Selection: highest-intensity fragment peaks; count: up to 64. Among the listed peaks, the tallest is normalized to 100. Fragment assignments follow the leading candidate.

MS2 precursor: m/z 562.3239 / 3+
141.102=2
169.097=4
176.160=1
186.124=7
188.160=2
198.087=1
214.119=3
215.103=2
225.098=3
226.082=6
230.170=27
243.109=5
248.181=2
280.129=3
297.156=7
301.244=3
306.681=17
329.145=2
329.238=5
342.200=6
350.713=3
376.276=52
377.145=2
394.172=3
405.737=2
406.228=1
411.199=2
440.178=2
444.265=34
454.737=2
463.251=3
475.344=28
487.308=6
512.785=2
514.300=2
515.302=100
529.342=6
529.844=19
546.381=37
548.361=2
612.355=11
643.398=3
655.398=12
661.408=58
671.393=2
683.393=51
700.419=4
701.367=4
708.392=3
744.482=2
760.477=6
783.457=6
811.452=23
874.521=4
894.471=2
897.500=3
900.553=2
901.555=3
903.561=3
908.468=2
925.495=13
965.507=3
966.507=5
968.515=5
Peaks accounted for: 376.276 [y1 +K(+229.16)], 475.344 [y2 +V], 546.381 [y3 +A], 661.408 [y4 +D], 760.477 [y5 +V], 874.521 [y6 +N], 329.238 [b1 +(+229.16)-V], 444.265 [b2 +D], 515.302 [b3 +A], 612.355 [b4 +P], 683.393 [b5 +A], 811.452 [b6 +Q], 925.495 [b7 +N], 643.398 [y4-H2O], 908.468 [b7-NH3], 301.244 [a1], 487.308 [a3], 655.398 [a5], 783.457 [a6], 897.500 [a7], 141.102 [int AP-CO], 169.097 [int AP], 186.124 [int NV-CO], 214.119 [int NV], 215.103 [int VD], 243.109 [int QN], 297.156 [int PAQ], 329.145 [int NVD], 411.199 [int PAQN], 230.170 [cleaved tag]
Interpretation: (+229.16)-VDAPAQNVDAVK(+229.16), probability 0.99
Mods: a TMT 6/10/11-plex tag on the N-terminus and a TMT 6/10/11-plex tag on K12; Chemical formula: C68[13C]8H127N17[15N]2O23; Cleavages seen: 11 of 11; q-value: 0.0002; Species: Drosophila melanogaster; Measured neutral mass: 1683.950 Da; Stretches of unproven order: none

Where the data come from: Sample: Drosophila melanogaster. Recorded for this sample: run type: fraction series; strain: w1118; material: thorax (skeletal muscle), male; mixed conditions: age 1 week and 8 weeks; fraction: 8. The sample was digested using trypsin. MS/MS on Orbitrap Fusion, fragmentation by HCD.